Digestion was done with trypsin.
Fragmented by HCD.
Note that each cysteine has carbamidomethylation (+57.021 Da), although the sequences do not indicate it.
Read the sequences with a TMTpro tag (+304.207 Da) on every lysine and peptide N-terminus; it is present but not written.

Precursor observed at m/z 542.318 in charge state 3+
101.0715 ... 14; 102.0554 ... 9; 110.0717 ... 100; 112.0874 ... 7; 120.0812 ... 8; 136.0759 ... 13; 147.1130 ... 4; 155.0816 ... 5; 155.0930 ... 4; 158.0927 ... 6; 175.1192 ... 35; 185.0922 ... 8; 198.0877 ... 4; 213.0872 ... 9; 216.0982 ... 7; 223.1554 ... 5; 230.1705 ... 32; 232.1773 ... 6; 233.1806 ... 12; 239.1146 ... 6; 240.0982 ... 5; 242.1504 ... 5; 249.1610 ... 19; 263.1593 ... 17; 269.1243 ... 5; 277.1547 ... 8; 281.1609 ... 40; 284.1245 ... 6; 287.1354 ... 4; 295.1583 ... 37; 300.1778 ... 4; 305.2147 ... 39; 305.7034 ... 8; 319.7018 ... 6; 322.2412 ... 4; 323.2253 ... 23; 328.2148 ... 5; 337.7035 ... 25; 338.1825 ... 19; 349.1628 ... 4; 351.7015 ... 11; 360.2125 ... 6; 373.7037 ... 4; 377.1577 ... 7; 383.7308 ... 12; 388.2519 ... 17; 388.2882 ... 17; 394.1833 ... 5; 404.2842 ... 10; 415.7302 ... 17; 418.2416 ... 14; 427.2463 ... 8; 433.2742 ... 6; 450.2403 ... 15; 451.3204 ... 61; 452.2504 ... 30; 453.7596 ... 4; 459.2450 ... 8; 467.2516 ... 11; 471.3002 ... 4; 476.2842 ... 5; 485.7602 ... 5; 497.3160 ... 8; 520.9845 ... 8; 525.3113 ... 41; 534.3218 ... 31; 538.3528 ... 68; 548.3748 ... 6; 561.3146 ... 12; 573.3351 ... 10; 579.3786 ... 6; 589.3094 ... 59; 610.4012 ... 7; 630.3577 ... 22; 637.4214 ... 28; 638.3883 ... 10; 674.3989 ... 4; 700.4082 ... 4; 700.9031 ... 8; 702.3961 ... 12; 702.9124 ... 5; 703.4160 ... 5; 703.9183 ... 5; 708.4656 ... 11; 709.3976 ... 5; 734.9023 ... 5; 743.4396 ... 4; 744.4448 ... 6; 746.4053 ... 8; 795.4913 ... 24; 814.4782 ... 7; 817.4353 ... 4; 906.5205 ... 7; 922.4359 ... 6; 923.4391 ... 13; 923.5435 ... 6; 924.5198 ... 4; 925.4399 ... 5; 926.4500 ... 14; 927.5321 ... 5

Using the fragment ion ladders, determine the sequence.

At charge 3+, a precursor m/z of 542.318 gives a neutral mass of 1623.932 Da.

y series, C-terminal end first, starting from the mass of water plus a proton (19.018):
y1 451.3204: +432.3026 = K(+304.21)
y2 538.3528: +87.0324 = S
y3 637.4214: +99.0686 = V
y4 708.4656: +71.0442 = A
y5 795.4913: +87.0257 = S
y6 923.5435: +128.0522 = Q
Delta (MH+ - last y): 701.40 = an unread stretch

b series read N-terminus first; origin at a proton (1.007):
b1 452.2504: +451.2431 = M(+15.99) with the terminal +304.21
b2 589.3094: +137.0590 = H
b3 702.3961: +113.0867 = L/I

The peptide comes out as M(ox)HIQSAVSK, calculated mass 1623.926 Da. The steps do not tell L from I, so the letters chosen there are not shown by the ladders.

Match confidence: 99%
Matched peaks: [(451.3204, "y1+"), (538.3528, "y2+"), (637.4214, "y3+"), (708.4656, "y4+"), (795.4913, "y5+"), (923.5435, "y6+"), (452.2504, "b1+"), (589.3094, "b2+"), (295.1583, "b2++"), (702.3961, "b3+"), (351.7015, "b3++"), (415.7302, "b4++"), (459.2450, "b5++"), (906.5205, "y6-NH3+"), (525.3113, "b2-CH4SO+"), (450.2403, "b5-H2O++"), (924.5198, "b6-CH4SO+"), (485.7602, "b6-H2O++"), (561.3146, "a2+"), (674.3989, "a3+"), (520.9845, "precursor-CH4SO+++"), (269.1243, "internal QSA-H2O"), (287.1354, "internal QSA"), (101.0715, "immonium Q"), (110.0717, "immonium H"), (305.2147, "cleaved tag")]